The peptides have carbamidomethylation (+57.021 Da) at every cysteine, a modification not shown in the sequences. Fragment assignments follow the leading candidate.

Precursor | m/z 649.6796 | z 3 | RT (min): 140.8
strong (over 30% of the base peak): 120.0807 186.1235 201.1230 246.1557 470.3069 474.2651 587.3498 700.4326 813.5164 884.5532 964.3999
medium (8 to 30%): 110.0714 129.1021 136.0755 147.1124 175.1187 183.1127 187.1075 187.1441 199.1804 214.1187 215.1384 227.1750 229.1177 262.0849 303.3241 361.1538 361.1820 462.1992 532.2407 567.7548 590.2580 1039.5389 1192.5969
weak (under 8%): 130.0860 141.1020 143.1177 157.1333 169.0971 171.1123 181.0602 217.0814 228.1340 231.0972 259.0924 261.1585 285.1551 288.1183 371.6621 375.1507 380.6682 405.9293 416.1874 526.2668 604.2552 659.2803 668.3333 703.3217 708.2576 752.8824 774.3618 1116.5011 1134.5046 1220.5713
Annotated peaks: y(1) (175.12); y(2) (246.16); y(3) (361.18); y(4) (474.27); y(5) (587.35); y(6) (700.43); y(7) (813.52); y(8) (884.55); b(2) (262.08); b(3) (361.15); b(4) (462.20); b(6) (590.26); b(10) (964.40); b(12) (1134.50); b(7)-H2O (659.28); b(12)-H2O (1116.50); internal-VA-CO (143.12); internal-VA (171.11); internal-VT-H2O (183.11); internal-II-CO (199.18); internal-VT (201.12); internal-II (227.18); internal-ID (229.12); internal-TAD (288.12); internal-STAD (375.15)
Possible identities:
  NM(ox)VTGASTADVAIILIDAR | 99%
Modifications: oxidation on M2
Molecular formula: C82H143N23O29S
Theoretical neutral mass: 1946.0143 Da
Bond coverage: 13 of 18
Neutral mass: 1946.017 Da
Order taken from the database: N1-M2, G5-A6, S7-D10

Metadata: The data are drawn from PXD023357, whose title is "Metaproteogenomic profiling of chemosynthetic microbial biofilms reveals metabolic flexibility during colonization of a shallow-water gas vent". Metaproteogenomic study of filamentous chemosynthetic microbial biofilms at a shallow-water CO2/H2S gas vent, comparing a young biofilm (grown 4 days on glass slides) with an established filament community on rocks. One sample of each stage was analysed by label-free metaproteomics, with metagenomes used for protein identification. Experimental condition: organism: microbial mat metagenome (Epsilon- and Gammaproteobacteria); material: filamentous microbial biofilm; setting: shallow-water marine gas vent, about 3 m depth; extract: total protein, Laemmli buffer and urea, in-gel trypsin digest; method: label-free nanoLC-MS/MS, C18, Q Exactive HF, data-dependent acquisition. Digestion was done with trypsin.